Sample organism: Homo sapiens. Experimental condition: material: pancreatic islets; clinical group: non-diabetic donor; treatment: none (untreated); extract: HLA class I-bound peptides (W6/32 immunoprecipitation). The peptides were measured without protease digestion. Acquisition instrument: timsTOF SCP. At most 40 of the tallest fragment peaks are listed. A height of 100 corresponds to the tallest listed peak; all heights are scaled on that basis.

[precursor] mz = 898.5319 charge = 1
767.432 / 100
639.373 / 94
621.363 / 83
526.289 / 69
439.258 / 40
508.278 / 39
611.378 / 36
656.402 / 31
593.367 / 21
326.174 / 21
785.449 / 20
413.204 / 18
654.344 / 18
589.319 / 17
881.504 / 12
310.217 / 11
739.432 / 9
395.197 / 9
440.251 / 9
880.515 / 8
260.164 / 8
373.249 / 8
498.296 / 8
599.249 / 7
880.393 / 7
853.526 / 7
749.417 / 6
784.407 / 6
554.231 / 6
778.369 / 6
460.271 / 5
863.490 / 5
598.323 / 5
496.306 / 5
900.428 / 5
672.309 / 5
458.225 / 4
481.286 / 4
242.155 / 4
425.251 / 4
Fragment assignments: 767.432 -> b7 | 639.373 -> b6 | 621.363 -> b6-H2O | 526.289 -> b5 | 439.258 -> b4 | 508.278 -> b5-H2O | 611.378 -> a6 | 326.174 -> internal PVE | 785.449 -> y7 | 413.204 -> internal PVES | 654.344 -> internal PVESIQ | 589.319 -> y5 | 881.504 -> precursor-NH3 | 310.217 -> b3 | 739.432 -> a7 | 880.515 -> precursor-H2O | 260.164 -> y2 | 373.249 -> y3 | 498.296 -> a5 | 749.417 -> b7-H2O | 460.271 -> y4 | 458.225 -> internal ESIQ | 242.155 -> y2-H2O
Call: LPVESIQI (prob. 0.99)
PTMs: none | Elemental formula: C41H71N9O13 | Explained intensity: 82% | Bond coverage: 6 of 7 | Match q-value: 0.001 | Protein: Vacuolar protein-sorting-associated protein 25 (VPS25, Q9BRG1) | Residues: 69-76 | Observed mass: 897.525 Da | Residues whose order the peaks leave open: P2-V3